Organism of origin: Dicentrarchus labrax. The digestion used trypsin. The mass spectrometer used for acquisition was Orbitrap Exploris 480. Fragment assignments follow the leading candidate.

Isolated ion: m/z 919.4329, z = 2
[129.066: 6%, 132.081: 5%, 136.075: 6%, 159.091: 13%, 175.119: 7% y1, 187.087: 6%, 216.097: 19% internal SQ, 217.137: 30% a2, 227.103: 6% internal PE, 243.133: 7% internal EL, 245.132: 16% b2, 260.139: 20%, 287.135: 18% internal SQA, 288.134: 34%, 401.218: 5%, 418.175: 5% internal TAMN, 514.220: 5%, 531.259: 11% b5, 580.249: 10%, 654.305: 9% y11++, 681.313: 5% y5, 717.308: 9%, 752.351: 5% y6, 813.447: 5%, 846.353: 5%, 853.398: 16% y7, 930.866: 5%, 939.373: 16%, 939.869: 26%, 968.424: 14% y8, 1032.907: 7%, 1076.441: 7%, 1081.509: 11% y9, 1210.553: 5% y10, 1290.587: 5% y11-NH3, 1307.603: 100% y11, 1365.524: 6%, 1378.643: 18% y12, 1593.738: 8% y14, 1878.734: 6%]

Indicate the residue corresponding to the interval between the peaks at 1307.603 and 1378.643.
With a residue mass of 71.037, alanine (A) matches the gap of 71.040.

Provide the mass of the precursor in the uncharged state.
In daltons, 1836.851, from (m/z − 1.00728) × 2.

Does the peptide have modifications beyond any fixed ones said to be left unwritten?
No.

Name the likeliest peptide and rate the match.
MISQAPELDTAMNFNR
Confidence: very high

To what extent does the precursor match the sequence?
theoretical_mz=919.4322; error=+0.8 ppm.

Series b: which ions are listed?
b2 and b5.

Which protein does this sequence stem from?
Complement C1q B chain (c1qb, A0A8C4EPF4), residues 126 to 141.